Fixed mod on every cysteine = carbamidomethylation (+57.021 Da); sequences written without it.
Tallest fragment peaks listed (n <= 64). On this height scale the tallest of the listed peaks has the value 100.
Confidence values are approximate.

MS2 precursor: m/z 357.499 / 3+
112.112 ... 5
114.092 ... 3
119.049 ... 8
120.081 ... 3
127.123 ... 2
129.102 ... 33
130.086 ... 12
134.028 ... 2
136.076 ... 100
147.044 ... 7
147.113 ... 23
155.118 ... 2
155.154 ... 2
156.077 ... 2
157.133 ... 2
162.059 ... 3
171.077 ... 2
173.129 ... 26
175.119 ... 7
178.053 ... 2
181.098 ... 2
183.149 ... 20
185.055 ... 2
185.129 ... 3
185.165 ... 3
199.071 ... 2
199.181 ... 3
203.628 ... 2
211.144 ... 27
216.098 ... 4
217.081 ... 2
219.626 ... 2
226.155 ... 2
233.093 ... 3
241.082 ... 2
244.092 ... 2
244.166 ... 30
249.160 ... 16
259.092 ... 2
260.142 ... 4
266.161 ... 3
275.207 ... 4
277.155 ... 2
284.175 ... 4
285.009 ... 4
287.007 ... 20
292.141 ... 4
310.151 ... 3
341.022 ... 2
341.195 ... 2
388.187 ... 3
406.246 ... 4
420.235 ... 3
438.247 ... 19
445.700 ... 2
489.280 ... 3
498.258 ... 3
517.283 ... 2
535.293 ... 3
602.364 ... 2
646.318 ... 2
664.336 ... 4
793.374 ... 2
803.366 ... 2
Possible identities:
1. YNEEEMKK - confident, 99%
Modifications: none | Molecular formula: C45H71N11O17S | Calculated mass: 1069.4750 Da | Share of listed intensity explained: 41% | Protein's organism: Bombyx mori | Observed mass: 1069.475 Da
Annotation: [(129.102, "y1-18"), (130.086, "y1-17"), (136.076, "imm. Y"), (147.113, "y1"), (203.628, "y3^2"), (275.207, "y2"), (388.187, "y6-18^2"), (406.246, "y3"), (445.700, "y7-17^2"), (517.283, "y4-18"), (535.293, "y4"), (646.318, "y5-18"), (664.336, "y5"), (793.374, "y6")]

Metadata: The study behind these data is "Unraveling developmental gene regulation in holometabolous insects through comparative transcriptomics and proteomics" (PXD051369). The sample was taken from Bombyx mori. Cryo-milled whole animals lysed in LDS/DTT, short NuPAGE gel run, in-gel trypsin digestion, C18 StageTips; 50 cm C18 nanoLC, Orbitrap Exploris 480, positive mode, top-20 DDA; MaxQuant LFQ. Experimental condition: material: whole animal; time: egg, freshly laid (white); stage: egg. Digested with trypsin. Instrument and fragmentation method: Orbitrap Exploris 480, HCD.